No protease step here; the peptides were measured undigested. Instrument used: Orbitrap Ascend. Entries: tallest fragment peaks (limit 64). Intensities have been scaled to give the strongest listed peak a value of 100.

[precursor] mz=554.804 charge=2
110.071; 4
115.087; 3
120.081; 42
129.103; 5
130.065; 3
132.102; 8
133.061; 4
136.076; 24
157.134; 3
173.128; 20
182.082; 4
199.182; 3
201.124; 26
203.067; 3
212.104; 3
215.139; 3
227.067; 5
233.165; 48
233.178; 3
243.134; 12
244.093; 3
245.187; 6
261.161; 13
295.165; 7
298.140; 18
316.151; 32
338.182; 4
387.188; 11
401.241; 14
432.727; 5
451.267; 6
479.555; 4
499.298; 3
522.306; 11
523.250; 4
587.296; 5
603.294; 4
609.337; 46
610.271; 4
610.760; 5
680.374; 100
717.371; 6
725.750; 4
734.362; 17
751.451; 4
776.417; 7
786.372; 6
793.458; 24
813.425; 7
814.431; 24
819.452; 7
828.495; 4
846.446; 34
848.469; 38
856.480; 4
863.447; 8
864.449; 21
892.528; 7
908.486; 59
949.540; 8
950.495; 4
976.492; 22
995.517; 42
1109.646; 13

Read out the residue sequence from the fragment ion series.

Neutral mass 1107.593 Da (precursor m/z 554.804, 2+).

y series (read from the C-terminus; start 19.018, water plus a proton):
y1 182.082: +163.064 = Y
y2 338.182: +156.100 = R
y3 451.267: +113.085 = L/I
y4 522.306: +71.039 = A
y5 609.337: +87.031 = S
y6 680.374: +71.037 = A
y7 793.458: +113.084 = L/I
y8 908.486: +115.028 = D
y9 995.517: +87.031 = S
Step from the last y ion to MH+: 113.08 = L/I

From the N-terminus, the b series, with one proton (1.007) as its origin:
b2 201.124: +200.117 = maybe L/I + S, or T + V; order not shown
b3 316.151: +115.027 = D

Peptide: LSDIASALRY | calculated mass: 1107.592 Da. The masses do not tell L from I, so that choice is not read from the ladders.

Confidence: 99%
Peak identities: [(136.076, "immonium Y"), (173.128, "a2"), (182.082, "y1"), (201.124, "b2"), (203.067, "int SD"), (298.140, "b3-H2O"), (316.151, "b3"), (338.182, "y2"), (387.188, "int SDIA"), (451.267, "y3"), (522.306, "y4"), (609.337, "y5"), (680.374, "y6"), (793.458, "y7"), (908.486, "y8"), (995.517, "y9")]